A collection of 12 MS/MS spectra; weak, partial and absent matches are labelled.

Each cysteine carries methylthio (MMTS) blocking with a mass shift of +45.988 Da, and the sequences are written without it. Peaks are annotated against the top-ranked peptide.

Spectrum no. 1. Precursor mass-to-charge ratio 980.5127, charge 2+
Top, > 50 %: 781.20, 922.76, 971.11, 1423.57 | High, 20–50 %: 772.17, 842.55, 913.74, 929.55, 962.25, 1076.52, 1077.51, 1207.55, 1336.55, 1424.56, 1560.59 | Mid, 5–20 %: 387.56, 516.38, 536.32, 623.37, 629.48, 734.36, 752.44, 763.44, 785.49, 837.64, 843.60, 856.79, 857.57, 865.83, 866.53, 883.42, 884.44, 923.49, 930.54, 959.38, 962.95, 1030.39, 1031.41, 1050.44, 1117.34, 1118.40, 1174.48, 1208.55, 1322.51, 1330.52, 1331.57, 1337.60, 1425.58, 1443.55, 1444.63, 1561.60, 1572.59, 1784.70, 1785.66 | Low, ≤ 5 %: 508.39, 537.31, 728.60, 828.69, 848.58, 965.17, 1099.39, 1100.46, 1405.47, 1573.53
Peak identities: y4 (516.38); y5 (629.48); y6 (728.60); y7 (785.49); y8 (842.55); y9 (929.55); y10 (1076.52); y11 (1207.55); y12 (1336.55); y13 (1423.57); y14 (1560.59); y14 2+ (781.20); y15 2+ (837.64); y16 2+ (865.83); y17 2+ (922.76); b5 (536.32); b6 (623.37); b7 (752.44); b8 (883.42); b9 (1030.39); b10 (1117.34); b11 (1174.48); b13 (1330.52); b14 (1443.55); b15 (1572.59); b17 (1784.70); y13-H2O (1405.47); b7-H2O (734.36); b10-H2O (1099.39); a5 (508.39); p-H2O 2+ (971.11); b5 M+1 (537.31); y8 M+1 (843.60); b8 M+1 (884.44); y9 M+1 (930.54); b9 M+1 (1031.41); y10 M+1 (1077.51); b10 M+1 (1118.40); y11 M+1 (1208.55); b13 M+1 (1331.57); y12 M+1 (1337.60); y13 M+1 (1424.56); b14 M+1 (1444.63); y14 M+1 (1561.60); b15 M+1 (1573.53); b17 M+1 (1785.66)
Peptide call: DLGIHSEMFSGGVIELVR with an M+1 precursor - secure, 99%
Protein's organism: Bemisia tabaci

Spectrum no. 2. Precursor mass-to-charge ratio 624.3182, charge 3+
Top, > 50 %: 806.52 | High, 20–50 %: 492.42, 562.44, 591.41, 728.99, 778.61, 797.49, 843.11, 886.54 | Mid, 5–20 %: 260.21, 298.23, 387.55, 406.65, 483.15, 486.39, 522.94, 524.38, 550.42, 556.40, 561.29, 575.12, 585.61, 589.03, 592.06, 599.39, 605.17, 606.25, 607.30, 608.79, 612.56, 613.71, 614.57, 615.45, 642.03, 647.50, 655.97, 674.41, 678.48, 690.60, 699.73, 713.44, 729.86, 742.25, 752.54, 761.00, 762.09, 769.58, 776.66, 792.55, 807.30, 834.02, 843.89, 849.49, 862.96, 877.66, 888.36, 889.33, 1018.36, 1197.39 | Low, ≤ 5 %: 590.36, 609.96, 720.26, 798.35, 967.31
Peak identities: y2 (260.21); y5 (561.29); y6 (674.41); y9 2+ (492.42); y12 2+ (678.48); y13 2+ (728.99); y13 3+ (486.39); y14 2+ (778.61); y15 2+ (843.11); y15 3+ (562.44); y16 2+ (886.54); y16 3+ (591.41); b8 (888.36); b11 (1197.39); b11 2+ (599.39); b12 2+ (655.97); b15 2+ (806.52); b16 2+ (862.96); y14-H2O 2+ (769.58); y15-H2O 2+ (834.02); b3-H2O (298.23); b11-H2O 2+ (590.36); b15-H2O 2+ (797.49); b8 M+1 (889.33)
Peptide call: VSEVTEKDGN[+0.9840]HITAEIK - probable, 90%
Protein's organism: Bemisia tabaci

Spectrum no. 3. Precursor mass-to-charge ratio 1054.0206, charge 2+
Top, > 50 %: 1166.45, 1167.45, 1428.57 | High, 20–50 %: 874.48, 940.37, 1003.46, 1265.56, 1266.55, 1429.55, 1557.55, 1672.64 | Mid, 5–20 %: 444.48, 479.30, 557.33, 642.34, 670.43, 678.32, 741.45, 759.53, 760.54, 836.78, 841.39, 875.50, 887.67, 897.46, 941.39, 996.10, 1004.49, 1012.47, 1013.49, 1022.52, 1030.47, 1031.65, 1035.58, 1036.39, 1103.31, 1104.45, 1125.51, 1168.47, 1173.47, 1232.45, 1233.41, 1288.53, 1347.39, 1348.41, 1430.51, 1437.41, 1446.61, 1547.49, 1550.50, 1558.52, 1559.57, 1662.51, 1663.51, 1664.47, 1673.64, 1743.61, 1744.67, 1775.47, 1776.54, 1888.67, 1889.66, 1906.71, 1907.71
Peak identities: y7 (759.53); y8 (874.48); y9 (1003.46); y10 (1166.45); y11 (1265.56); y12 (1428.57); y13 (1557.55); y14 (1743.61); y15 (1906.71); b5 (678.32); b6 (841.39); b7 (940.37); b8 (1103.31); b9 (1232.45); b10 (1347.39); b12 (1547.49); b13 (1662.51); b14 (1775.47); b15 (1888.67); y7-H2O (741.45); y7 M+1 (760.54); y8 M+1 (875.50); b7 M+1 (941.39); y9 M+1 (1004.49); b8 M+1 (1104.45); y10 M+1 (1167.45); b9 M+1 (1233.41); y11 M+1 (1266.55); b10 M+1 (1348.41); y12 M+1 (1429.55); y13 M+1 (1558.52); b13 M+1 (1663.51); y14 M+1 (1744.67); b14 M+1 (1776.54); b15 M+1 (1889.66); y15 M+1 (1907.71)
Peptide call: AKYWEYVYEDSLDLIAK with an M+1 precursor - secure, 99%
Protein's organism: Bemisia tabaci

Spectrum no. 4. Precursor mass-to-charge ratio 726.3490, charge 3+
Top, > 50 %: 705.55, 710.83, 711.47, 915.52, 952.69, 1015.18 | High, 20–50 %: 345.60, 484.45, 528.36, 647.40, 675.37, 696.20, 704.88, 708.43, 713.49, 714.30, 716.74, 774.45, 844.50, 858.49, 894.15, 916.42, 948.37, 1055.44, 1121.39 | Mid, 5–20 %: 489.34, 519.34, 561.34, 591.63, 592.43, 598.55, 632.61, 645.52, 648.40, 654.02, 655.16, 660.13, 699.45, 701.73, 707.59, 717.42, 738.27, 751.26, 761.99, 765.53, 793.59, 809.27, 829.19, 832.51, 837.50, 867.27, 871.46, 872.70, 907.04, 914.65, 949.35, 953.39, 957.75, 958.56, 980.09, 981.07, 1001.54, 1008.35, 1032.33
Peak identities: y5 (519.34); y7 (647.40); y9 (867.27); y13 2+ (654.02); y18 2+ (952.69); b11 2+ (598.55); b12 2+ (655.16); b15 2+ (793.59); b16 2+ (829.19); b19 2+ (958.56); b20 2+ (1015.18); y7 M+1 (648.40)
Peptide call: DGVPADWQNVILCAGASDGIK with an M+2 precursor - uncertain, 50%; or DGVPADWQN[+0.9840]VILCAGASDGIK with an M+1 precursor - outside chance, 5%
The extra dalton could be deamidation or an isotope peak.

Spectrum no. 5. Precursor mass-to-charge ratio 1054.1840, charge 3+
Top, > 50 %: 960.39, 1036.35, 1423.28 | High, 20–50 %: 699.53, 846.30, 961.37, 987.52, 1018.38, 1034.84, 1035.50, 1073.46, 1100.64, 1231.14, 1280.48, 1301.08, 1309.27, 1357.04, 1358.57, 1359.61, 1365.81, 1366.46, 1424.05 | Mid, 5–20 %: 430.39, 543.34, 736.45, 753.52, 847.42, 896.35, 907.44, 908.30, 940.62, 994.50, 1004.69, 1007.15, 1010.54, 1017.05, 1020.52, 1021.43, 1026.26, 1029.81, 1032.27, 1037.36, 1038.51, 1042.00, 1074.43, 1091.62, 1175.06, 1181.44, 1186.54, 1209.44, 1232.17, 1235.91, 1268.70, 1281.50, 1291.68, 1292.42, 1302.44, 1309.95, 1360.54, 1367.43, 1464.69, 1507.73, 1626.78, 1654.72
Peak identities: y5 (543.34); y7 (699.53); y9 (960.39); y10 (1073.46); y11 (1186.54); y13 (1358.57); y14 2+ (753.52); y18 2+ (940.62); b11 (1181.44); b12 (1280.48); b16 (1654.72); b19 2+ (987.52); b21 2+ (1100.64); b23 2+ (1231.14); b25 2+ (1309.27); b26 2+ (1365.81); b27 2+ (1423.28); b21-H2O 2+ (1091.62); y8 or y16 2+ (846.30); y9 M+1 (961.37); y10 M+1 (1074.43); b12 M+1 (1281.50); y13 M+1 (1359.61)
Peptide call: VKEGVGNYGYNVSTGEFGDLINM[+15.9949]GVLDPAK with an M+1 precursor - probable, 90%
Protein's organism: Bemisia tabaci

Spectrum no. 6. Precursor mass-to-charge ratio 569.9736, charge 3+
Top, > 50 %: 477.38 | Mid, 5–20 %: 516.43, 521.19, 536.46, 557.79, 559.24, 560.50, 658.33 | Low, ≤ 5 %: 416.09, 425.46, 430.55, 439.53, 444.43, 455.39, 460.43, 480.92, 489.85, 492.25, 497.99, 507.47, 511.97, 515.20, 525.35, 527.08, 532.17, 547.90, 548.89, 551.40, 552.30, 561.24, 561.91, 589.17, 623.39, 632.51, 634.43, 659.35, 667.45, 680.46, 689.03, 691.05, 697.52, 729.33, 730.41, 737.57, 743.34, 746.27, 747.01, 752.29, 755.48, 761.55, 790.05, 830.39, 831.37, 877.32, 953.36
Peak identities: y5 (559.24); y6 (658.33); y7 (729.33); y8 (830.39); b10 2+ (489.85); b11 2+ (525.35); y6 M+1 (659.35); y7 M+1 (730.41); y8 M+1 (831.37)
Peptide call: AGSPNTHVLTAVDIPSK with an M+1 precursor - secure, 99%
Protein's organism: Bemisia tabaci

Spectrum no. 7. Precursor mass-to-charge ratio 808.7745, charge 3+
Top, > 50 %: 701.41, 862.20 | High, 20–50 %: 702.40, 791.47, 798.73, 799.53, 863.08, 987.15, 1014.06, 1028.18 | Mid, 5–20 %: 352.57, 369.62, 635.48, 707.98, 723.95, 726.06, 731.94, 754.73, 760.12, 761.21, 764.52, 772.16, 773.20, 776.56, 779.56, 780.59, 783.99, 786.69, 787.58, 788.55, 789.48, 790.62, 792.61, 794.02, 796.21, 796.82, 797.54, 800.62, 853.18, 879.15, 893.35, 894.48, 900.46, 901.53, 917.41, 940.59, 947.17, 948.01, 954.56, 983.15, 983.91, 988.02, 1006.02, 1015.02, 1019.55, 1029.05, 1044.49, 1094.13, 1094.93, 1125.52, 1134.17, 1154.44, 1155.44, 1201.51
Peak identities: y7 (701.41); y11 (1154.44); y14 2+ (761.21); b12 2+ (635.48); b16 2+ (862.20); b19 2+ (954.56); b20 2+ (1028.18); y17-H2O 2+ (947.17); b16-H2O 2+ (853.18); b8-NH3 or y22 3+ (789.48); y7 M+1 (702.40); y11 M+1 (1155.44)
Peptide call: GSSPLAHRPPLRPQLDGGAFPPR with an M+1 precursor - uncertain, 50%

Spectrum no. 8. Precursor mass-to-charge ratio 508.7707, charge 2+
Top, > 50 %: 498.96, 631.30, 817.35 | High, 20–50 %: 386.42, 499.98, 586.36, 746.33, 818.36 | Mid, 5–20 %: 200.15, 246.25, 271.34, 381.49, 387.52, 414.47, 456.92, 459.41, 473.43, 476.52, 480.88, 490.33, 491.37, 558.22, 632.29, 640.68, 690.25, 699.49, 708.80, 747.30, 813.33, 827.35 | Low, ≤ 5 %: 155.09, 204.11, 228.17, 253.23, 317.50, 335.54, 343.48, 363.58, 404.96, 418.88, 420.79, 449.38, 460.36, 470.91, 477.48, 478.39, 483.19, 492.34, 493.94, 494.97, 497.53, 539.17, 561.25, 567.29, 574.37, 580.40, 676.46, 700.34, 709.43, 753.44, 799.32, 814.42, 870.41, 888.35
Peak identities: y2 (204.11); y5 (459.41); y6 (574.37); y7 (631.30); y8 (746.33); y9 (817.35); y10 2+ (473.43); b2 (200.15); b6 (558.22); b8 (700.34); b9 (813.33); b10 (870.41); y9-H2O (799.32); b3-H2O (253.23); y5 M+1 (460.36); y7 M+1 (632.29); y8 M+1 (747.30); b9 M+1 (814.42); y9 M+1 (818.36)
Peptide call: AKAN[+0.9840]GDAALGK - secure, 99%
Protein's organism: Bemisia tabaci

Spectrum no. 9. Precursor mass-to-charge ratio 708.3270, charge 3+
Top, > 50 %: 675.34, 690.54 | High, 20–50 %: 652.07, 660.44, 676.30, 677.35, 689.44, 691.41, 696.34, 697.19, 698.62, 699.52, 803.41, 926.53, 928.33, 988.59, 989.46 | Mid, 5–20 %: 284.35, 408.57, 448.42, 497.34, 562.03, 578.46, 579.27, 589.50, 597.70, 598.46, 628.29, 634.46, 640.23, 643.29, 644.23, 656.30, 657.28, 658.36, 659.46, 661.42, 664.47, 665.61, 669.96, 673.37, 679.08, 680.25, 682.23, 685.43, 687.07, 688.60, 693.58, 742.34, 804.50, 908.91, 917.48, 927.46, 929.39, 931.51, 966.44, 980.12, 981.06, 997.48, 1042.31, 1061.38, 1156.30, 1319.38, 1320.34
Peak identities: y5 (675.34); y6 (803.41); y7 (966.44); y9 2+ (597.70); y11 2+ (690.54); y15 2+ (926.53); b4 (497.34); b5 (628.29); b6 (742.34); b8 (928.33); b9 (1042.31); b10 (1156.30); b11 (1319.38); b11 2+ (660.44); b15 2+ (931.51); b16 2+ (988.59); y5-H2O (657.28); y5-NH3 (658.36); y5 M+1 (676.30); y6 M+1 (804.50); b8 M+1 (929.39); b11 M+1 (1320.34)
Peptide call: NRPEMNGENNYKPWMNK with an M+1 precursor - secure, 98%
Protein's organism: Bemisia tabaci

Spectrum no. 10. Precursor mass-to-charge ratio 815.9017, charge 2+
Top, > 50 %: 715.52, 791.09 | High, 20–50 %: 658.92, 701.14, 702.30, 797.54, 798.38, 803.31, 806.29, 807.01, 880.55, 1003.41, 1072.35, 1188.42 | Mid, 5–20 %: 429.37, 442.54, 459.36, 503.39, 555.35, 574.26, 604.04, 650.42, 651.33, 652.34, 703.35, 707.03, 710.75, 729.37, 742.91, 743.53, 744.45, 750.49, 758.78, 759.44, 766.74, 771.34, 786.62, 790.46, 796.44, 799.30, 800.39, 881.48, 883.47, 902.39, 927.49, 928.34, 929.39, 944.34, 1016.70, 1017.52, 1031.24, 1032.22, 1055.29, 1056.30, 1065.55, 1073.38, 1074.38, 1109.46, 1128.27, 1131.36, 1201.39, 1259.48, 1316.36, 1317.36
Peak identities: y4 (459.36); y5 (574.26); y9 (944.34); y10 (1072.35); y11 (1201.39); y12 (1316.36); y12 2+ (658.92); y13 2+ (715.52); y14 2+ (758.78); b4 (429.37); b10 (1056.30); b7-H2O (796.44); p-H2O 2+ (806.29); y10 M+1 (1073.38); y12 M+1 (1317.36)
Peptide call: ISLN[+0.9840]EQQNGADNLGR with an M+1 precursor - probable, 85%

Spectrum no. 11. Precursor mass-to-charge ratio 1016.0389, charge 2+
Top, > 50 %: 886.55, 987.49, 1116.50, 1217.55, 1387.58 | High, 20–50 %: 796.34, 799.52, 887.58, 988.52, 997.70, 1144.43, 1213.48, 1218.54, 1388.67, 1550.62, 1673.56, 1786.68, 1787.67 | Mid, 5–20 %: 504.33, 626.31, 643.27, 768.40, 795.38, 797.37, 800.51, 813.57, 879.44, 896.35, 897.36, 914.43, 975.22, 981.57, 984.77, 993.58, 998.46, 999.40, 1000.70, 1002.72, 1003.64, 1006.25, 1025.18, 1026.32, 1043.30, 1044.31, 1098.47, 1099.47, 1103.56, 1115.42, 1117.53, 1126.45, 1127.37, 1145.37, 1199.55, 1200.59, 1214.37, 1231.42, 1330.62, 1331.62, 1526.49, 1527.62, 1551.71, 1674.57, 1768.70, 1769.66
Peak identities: y4 (504.33); y7 (799.52); y8 (886.55); y9 (987.49); y10 (1116.50); y11 (1217.55); y12 (1330.62); y13 (1387.58); y14 (1550.62); b5 (643.27); b8 (914.43); b9 (1043.30); b10 (1144.43); b11 (1231.42); b14 (1526.49); b15 (1673.56); b16 (1786.68); y10-H2O (1098.47); y11-H2O (1199.55); b5-NH3 (626.31); b7-H2O (795.38); b7-NH3 (796.34); b8-H2O (896.35); b8-NH3 (897.36); b9-NH3 (1026.32); b10-H2O (1126.45); b11-H2O (1213.48); b16-H2O (1768.70); p-H2O 2+ (1006.25); b7-NH3 M+1 (797.37); y7 M+1 (800.51); y8 M+1 (887.58); y9 M+1 (988.52); b9 M+1 (1044.31); y10 M+1 (1117.53); b10 M+1 (1145.37); y11-H2O M+1 (1200.59); y11 M+1 (1218.54); y12 M+1 (1331.62); y13 M+1 (1388.67); b14 M+1 (1527.62); y14 M+1 (1551.71); b15 M+1 (1674.57); b16-H2O M+1 (1769.66); b16 M+1 (1787.67)
Peptide call: FFNAYGLTETSPVVFLPK with an M+1 precursor - secure, 99%
Protein's organism: Bemisia tabaci

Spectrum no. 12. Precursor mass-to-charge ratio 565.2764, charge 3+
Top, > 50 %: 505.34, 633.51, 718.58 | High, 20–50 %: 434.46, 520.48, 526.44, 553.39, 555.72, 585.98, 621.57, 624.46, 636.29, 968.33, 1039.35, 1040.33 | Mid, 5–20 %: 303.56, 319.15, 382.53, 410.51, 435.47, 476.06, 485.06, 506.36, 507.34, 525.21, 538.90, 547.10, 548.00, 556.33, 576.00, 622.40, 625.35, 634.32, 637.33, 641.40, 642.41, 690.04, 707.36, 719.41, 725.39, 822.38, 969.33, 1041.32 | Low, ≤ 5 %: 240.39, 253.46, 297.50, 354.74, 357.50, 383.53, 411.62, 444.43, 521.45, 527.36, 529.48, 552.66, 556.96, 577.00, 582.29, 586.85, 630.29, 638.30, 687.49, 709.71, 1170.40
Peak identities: y3 (434.46); y4 (505.34); y5 (636.29); y6 (707.36); y7 (822.38); y8 2+ (476.06); y9 2+ (526.44); y10 2+ (576.00); y11 2+ (633.51); y12 2+ (690.04); y13 2+ (718.58); b6 (642.41); b10 2+ (529.48); b12 2+ (630.29); b5-H2O (525.21); b7-H2O (725.39); b9-H2O 2+ (485.06); b10-H2O 2+ (520.48); b11-H2O 2+ (585.98); b12-H2O 2+ (621.57); b6-H2O or y11-H2O 2+ (624.46); y3 M+1 (435.47); y4 M+1 (506.36); y5 M+1 (637.33)
Peptide call: EQGIDVTKDAMAMQR with an M+1 precursor - secure, 99%

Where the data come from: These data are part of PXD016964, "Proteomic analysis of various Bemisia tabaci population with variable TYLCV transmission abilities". Sample: Bemisia tabaci. Recorded for this sample: material: whole adult insects; medium: cotton seedlings. Digestion protease: trypsin. Mass spectrometer: LTQ Orbitrap Velos. Fragment tolerance: 0.5 m/z.